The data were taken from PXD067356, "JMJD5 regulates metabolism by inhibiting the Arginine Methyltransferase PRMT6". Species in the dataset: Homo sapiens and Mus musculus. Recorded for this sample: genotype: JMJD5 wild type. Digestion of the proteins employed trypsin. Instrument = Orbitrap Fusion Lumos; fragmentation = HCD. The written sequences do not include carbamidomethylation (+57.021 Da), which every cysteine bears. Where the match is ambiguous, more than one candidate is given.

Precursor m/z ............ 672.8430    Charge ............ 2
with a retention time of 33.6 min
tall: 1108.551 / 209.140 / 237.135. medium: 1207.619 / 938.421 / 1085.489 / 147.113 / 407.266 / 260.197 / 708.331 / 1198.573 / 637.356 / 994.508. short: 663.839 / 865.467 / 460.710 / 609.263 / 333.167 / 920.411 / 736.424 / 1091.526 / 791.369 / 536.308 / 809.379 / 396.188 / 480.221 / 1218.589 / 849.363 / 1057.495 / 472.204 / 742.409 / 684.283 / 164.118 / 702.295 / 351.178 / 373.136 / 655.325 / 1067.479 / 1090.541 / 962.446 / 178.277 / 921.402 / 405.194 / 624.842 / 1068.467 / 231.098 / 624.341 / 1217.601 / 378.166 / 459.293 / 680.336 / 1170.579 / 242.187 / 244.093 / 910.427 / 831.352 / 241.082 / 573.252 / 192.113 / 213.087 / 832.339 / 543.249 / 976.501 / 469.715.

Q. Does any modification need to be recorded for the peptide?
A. None.

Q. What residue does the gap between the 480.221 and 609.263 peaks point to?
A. Spacing 129.042 -> glutamate (E), residue mass 129.043.

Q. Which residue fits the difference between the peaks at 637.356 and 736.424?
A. Peak-to-peak difference 99.068; matches valine (V), residue mass 99.068.

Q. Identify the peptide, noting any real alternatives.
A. HVNEEVTEFLK
Estimated probability: 0.99

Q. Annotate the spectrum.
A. y9 = 1108.551, a2 = 209.140, b2 = 237.135, y10 = 1207.619, b8 = 938.421, b9 = 1085.489, y1 = 147.113, y3 = 407.266, y2 = 260.197, b6 = 708.331, b10 = 1198.573, y5 = 637.356, y8 = 994.508, p-H2O²⁺ = 663.839, y7 = 865.467, b8-H2O²⁺ = 460.710, b5 = 609.263, b3-H2O = 333.167, b8-H2O = 920.411, y6 = 736.424, y9-NH3 = 1091.526, b7-H2O = 791.369, y4 = 536.308, b7 = 809.379, b7-H2O²⁺ = 396.188, b4 = 480.221, a9 = 1057.495, internal VNEE = 472.204, b3 = 351.178, internal NEE = 373.136, b9-H2O = 1067.479, y9-H2O = 1090.541, b8-NH3 = 921.402, b7²⁺ = 405.194, b9-NH3 = 1068.467, internal TE = 231.098, internal TEF = 378.166, a6 = 680.336, a10 = 1170.579, y2-H2O = 242.187, internal NE = 244.093, a8 = 910.427, internal TE-H2O = 213.087, b9²⁺ = 543.249, y8-H2O = 976.501, b8²⁺ = 469.715

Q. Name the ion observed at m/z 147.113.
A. The peak at m/z 147.113 belongs to y1, i.e. the last residue (K), charge 1+.

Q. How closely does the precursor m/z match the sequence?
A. Calculated m/z 672.8433 implies an error of -0.5 ppm.